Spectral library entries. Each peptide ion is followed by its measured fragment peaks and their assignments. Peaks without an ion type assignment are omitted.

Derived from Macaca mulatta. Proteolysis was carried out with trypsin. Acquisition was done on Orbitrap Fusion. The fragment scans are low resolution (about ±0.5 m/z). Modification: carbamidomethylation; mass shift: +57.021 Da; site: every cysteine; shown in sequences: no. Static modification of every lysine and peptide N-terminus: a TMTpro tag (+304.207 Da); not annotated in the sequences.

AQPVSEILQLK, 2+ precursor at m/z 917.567
376.26/134 [b1]  451.31/381 [y1]
504.34/546 [b2]  564.42/327 [y2]
675.36/153 [y3-NH3]  692.45/283 [y3]
700.36/181 [b4]  805.51/285 [y4]
908.64/125 [precursor-H2O²⁺]  1029.63/337 [b7]
1134.70/287 [y7]  1142.64/469 [b8]
1270.75/459 [b9]  1271.69/129 [b9 iso1]
1330.87/999 [y9]  1331.80/281 [y9 iso1]
1383.83/422 [b10]  1384.80/140 [b10 iso1]
1441.87/117 [y10-NH3]  1458.86/173 [y10]
Certainty: 0.99

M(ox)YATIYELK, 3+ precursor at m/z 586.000
419.80/25 [y4-H2O²⁺]  428.72/82 [y4²⁺]
441.69/172 [b5-H2O²⁺]  450.67/156 [b5²⁺]
451.28/999 [y1]  532.23/307 [b6²⁺]
564.39/380 [y2]  565.24/90 [y2 iso1]
596.79/526 [b7²⁺]  652.78/89 [y8²⁺]
653.79/570 [b8²⁺]  686.25/41 [b3]
693.45/125 [y3]  694.44/31 [y3 iso1]
787.34/64 [b4]  788.23/25 [b4 iso1]
856.46/76 [y4]  900.41/268 [b5]
901.33/80 [b5 iso1]  1063.51/25 [b6]
1192.54/66 [b7]
Certainty: 0.99

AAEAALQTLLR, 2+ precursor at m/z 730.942
376.29/254 [b1]  576.34/612 [b3]
647.35/331 [b4]  718.40/419 [b5]
719.45/252 [b5 iso1]  721.94/459 [precursor-H2O²⁺]
743.47/185 [y6]  814.45/246 [y7]
831.43/658 [b6]  885.53/861 [y8]
959.51/208 [b7]  1014.58/355 [y9]
1085.67/999 [y10]  1086.68/293 [y10 iso1]
1155.65/180 [b9-H2O]  1156.68/301 [b9-NH3]
Certainty: 0.99